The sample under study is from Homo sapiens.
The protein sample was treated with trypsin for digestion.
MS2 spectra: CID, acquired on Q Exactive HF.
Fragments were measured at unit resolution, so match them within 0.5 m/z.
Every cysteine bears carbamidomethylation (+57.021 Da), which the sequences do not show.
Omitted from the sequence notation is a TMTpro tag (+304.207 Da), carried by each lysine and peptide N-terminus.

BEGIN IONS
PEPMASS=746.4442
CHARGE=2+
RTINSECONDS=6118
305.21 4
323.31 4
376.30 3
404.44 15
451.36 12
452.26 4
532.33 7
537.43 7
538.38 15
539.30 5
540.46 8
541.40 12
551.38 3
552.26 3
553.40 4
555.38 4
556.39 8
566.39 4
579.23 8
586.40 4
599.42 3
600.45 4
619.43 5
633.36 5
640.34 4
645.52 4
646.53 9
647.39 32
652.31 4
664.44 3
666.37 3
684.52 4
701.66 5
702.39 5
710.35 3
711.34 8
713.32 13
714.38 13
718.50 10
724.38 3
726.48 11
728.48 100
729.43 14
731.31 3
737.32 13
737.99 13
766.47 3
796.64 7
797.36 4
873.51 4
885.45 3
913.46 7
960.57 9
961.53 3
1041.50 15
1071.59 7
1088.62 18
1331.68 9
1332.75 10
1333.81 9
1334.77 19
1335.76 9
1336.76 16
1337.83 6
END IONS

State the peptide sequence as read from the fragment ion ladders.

Precursor neutral mass is 1490.874 Da (m/z 746.4442, charge state 2+).

y ladder, read from the C-terminal end, beginning with water plus a proton (19.018):
y1 451.36: +432.34 = K(+304.21)
y3 726.48: +275.12 = possibly C(+57.02) + D, or F + Q, or M(+15.99) + Q (order not shown)
y4 873.51: +147.03 = F
y5 960.57: +87.06 = S
y6 1088.62: +128.05 = Q
MH+ exceeds the last y ion by 403.26, corresponding to V with the terminal +304.21

b series read N-terminus first; origin at a proton (1.007):
b1 404.44: +403.43 = V with the terminal +304.21
b2 532.33: +127.89 = Q
b3 619.43: +87.10 = S
b4 766.47: +147.04 = F
b5 913.46: +146.99 = F
b6 1041.50: +128.04 = Q
Whole peptide (MH+, less water) minus the last b ion: 432.37 = K(+304.21)

The matched peptide is VQSFFQK, calculated mass 1490.874 Da.

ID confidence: 99%
Peak labels: a1 (376.30), b1 (404.44), y1 (451.36), y1 isotope (452.26), b2 (532.33), b3 (619.43), y3 (726.48), prec-H2O 2+ (737.32), b4 (766.47), y4 (873.51), b5 (913.46), y5 (960.57), y5 isotope (961.53), b6 (1041.50), y6-NH3 (1071.59), y6 (1088.62)